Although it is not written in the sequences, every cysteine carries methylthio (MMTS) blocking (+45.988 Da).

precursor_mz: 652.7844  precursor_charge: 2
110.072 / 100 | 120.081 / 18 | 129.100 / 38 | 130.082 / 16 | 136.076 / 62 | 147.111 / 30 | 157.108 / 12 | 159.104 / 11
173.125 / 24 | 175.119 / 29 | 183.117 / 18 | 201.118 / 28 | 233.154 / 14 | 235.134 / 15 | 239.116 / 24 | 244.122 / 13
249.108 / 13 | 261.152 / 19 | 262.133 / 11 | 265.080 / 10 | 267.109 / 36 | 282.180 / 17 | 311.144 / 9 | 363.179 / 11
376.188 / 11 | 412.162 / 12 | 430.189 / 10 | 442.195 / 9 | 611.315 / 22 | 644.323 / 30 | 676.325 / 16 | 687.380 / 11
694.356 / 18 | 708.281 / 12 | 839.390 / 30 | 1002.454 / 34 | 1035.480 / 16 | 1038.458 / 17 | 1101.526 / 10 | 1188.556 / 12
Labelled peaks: y1 147.111, y8 1038.458, b2 267.109, b5 708.281, b3-H2O 412.162, a2 239.116, H immonium 110.072, F immonium 120.081, Y immonium 136.076
Potential peptides:
1. HEYFMYATDK 90%
Calculated monoisotopic mass: 1303.5543 Da
Precursor mass error: -0.1 ppm
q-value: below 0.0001
Protein match: Dystroglycan 1 (DAG1, A4VAR9)
Protein positions: 574-583
Order not shown by the fragments: H1-E2, Y3-M5, Y6-D9
Probable co-eluting peptide: ISVYYNEATGGK, 2+, precursor 651.32. Ions: y7 676.325, y8 839.390, y9 1002.454, y10 1101.526, y11 1188.556

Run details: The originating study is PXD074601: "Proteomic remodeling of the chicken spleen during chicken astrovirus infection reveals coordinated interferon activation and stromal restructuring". The sample was taken from Gallus gallus. Sample conditions: strain: specific-pathogen-free White Leghorn; material: spleen; time: 4 days post-infection. Peptides were produced with trypsin as the protease. MS/MS acquired on Q Exactive.